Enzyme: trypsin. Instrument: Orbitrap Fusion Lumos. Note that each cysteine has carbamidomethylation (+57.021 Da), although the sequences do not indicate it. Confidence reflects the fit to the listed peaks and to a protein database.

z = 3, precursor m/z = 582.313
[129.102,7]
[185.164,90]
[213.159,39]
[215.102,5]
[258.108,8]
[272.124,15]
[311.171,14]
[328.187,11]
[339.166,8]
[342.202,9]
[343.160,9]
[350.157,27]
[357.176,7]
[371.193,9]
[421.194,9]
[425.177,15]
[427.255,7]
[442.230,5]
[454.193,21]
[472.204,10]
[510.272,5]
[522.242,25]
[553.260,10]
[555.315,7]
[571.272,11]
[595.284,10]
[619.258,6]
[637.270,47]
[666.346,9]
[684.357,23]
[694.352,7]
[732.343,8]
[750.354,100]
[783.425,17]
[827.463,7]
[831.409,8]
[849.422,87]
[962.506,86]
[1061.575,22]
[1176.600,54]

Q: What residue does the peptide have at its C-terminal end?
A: Histidine (H)

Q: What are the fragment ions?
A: y3 +HGH 350.157 | y4 +A 421.194 | y5 +T 522.242 | y6 +D 637.270 | y7 +I 750.354 | y8 +V 849.422 | y9 +L 962.506 | y10 +V 1061.575 | y11 +D 1176.600 | b2 +LV 213.159 | b3 +E 342.202 | b7 684.357 | b8 +V 783.425 | y6-H2O 619.258 | y7-H2O 732.343 | y8-H2O 831.409 | b7-H2O 666.346 | a2 185.164 | int. VD 215.102 | int. EAG 258.108 | int. GVD 272.124 | int. DVL 328.187 | int. AGVD 343.160 | int. VEAG 357.176 | int. GVDV 371.193 | int. DTAH 425.177 | int. VDVL 427.255

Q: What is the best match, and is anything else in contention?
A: LVEAGVDVLVIDTAHGH
ID confidence: 0.99
Not ruled out: none

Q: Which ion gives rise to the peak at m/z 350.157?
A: Ion y3 is the peak at m/z 350.157: the last 3 residues (HGH), charge 1+.